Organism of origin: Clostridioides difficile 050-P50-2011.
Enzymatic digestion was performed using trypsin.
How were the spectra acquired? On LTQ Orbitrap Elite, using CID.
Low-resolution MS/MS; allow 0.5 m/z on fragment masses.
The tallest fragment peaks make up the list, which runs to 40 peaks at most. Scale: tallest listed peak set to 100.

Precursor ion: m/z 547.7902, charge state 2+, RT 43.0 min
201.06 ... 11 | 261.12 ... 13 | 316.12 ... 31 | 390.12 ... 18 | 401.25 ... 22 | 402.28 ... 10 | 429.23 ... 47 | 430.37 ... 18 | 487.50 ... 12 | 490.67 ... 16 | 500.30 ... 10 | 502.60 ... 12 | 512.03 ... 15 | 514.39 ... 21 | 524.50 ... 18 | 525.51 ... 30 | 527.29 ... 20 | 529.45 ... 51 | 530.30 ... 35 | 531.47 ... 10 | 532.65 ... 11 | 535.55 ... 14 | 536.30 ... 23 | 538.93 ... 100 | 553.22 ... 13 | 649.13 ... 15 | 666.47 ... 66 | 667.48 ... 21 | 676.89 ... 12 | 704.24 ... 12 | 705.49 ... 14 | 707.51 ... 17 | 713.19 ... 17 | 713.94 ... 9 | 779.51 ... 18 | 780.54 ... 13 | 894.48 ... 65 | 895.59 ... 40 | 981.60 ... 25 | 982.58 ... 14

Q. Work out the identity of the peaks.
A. 201.06 [b2] | 261.12 [y2] | 316.12 [b3] | 390.12 [y3] | 429.23 [b4] | 430.37 [b4 M+1] | 536.30 [y4-NH3] | 538.93 [prec-H2O++] | 553.22 [y4] | 666.47 [y5] | 667.48 [y5 M+1] | 705.49 [b6] | 779.51 [y6] | 894.48 [y7] | 895.59 [y7 M+1] | 981.60 [y8] | 982.58 [y8 M+1]

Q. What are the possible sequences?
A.
1. ISDILYENK: secure

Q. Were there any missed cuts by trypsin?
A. Count: 0.

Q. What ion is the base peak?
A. m/z 538.93: prec-H2O++, the whole peptide after loss of water.